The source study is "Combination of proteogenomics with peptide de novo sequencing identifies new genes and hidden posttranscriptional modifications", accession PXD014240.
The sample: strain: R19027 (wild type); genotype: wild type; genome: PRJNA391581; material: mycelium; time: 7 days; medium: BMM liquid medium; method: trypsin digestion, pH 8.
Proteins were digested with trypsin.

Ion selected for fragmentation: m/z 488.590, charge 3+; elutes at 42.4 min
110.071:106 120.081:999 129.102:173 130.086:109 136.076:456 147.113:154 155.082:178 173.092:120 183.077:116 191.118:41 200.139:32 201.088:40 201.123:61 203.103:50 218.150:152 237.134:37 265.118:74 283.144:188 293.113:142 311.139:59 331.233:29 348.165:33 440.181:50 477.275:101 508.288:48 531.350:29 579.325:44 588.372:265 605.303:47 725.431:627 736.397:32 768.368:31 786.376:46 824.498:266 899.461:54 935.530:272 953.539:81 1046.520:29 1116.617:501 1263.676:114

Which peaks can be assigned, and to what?
Imm-H (110.071), Imm-F (120.081), y1-H2O (129.102), y1-NH3 (130.086), Imm-Y (136.076), y1 (147.113), a2 (173.092), b2-H2O (183.077), y2-H2O (200.139), b2 (201.088), y2-NH3 (201.123), y2 (218.150), int VH (237.134), int YE-CO (265.118), int FY-CO (283.144), int YE (293.113), int FY (311.139), y3 (331.233), int FYE (440.181), y9^2 (477.275), y5 (531.350), y6 (588.372), y7 (725.431), y8 (824.498), y9-H2O (935.530), y9 (953.539), y11 (1263.676)

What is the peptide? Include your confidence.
{"EAFYEVHGSLIAK": "99%"}

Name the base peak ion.
m/z 120.081 is due to Imm-F, that is, the immonium ion of phenylalanine.